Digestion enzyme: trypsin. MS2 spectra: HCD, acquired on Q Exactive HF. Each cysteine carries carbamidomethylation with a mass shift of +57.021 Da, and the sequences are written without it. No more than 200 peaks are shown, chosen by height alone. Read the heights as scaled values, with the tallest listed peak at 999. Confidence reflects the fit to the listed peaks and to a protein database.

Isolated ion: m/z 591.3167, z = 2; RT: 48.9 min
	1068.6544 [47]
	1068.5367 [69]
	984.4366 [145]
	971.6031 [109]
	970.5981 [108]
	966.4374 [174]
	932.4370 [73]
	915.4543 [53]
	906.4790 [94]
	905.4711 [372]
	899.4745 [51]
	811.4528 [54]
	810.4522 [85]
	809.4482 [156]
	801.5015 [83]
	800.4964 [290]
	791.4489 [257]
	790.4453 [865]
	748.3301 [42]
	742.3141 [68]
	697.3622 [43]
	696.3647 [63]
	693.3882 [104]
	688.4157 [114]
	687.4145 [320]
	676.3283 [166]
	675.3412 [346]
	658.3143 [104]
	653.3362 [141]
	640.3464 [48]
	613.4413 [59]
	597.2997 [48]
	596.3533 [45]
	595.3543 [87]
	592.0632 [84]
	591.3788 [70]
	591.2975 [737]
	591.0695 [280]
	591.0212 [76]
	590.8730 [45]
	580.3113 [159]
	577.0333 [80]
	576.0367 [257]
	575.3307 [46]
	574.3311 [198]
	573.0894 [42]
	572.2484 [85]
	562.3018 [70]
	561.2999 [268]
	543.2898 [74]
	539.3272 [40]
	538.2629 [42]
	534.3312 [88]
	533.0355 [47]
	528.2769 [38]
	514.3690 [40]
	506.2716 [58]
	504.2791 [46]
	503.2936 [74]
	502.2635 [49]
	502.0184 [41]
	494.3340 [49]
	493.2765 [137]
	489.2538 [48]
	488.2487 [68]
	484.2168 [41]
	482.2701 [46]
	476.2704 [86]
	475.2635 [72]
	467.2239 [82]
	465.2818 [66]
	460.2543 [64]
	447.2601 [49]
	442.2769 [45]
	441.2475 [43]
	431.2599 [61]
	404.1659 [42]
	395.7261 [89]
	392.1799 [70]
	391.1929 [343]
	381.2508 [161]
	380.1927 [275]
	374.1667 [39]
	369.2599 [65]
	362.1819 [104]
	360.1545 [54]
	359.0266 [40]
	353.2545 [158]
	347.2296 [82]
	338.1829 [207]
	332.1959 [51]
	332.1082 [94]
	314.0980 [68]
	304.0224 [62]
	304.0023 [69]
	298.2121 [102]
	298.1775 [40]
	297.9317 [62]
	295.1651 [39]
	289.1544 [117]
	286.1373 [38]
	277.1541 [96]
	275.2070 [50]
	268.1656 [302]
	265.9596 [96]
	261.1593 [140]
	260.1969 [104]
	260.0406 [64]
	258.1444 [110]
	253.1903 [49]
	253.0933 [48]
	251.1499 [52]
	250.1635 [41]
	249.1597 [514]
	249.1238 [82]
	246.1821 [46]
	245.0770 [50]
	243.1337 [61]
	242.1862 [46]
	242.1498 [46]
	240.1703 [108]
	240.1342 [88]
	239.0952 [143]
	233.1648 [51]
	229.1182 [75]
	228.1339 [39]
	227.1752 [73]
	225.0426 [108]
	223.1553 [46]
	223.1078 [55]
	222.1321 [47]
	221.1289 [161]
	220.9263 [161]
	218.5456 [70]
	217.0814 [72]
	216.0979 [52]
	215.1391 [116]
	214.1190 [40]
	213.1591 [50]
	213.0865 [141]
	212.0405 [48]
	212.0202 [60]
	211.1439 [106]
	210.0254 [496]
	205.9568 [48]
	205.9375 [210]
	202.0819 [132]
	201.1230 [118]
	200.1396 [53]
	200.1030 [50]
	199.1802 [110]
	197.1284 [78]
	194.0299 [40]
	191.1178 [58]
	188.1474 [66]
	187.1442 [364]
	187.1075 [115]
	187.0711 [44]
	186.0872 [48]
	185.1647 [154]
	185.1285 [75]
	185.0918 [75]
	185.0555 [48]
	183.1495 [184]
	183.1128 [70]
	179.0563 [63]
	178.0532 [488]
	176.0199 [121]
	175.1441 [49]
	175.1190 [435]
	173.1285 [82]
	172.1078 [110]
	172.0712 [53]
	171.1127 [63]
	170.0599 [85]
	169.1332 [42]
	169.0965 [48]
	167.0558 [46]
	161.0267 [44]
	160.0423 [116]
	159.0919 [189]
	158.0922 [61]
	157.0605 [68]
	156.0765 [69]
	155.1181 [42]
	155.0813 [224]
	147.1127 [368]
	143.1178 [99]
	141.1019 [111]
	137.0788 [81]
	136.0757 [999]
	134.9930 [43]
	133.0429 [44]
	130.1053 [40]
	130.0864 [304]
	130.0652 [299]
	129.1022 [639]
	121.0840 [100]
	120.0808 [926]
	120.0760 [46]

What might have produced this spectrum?
LYDPLLEYR - 0.99

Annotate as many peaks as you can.
136.0757 → imm Y
137.0788 → imm Y 13C
158.0922 → y1-NH3
175.1190 → y1
249.1597 → a2
250.1635 → a2 13C
277.1541 → b2
338.1829 → y2
374.1667 → b3-H2O
392.1799 → b3
395.7261 → y6²⁺
467.2239 → y3
562.3018 → y4-H2O
580.3113 → y4
693.3882 → y5
790.4453 → y6
791.4489 → y6 13C
905.4711 → y7
906.4790 → y7 13C
1068.5367 → y8

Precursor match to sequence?
Since the calculated m/z is 591.3137, the error works out to +5.1 ppm.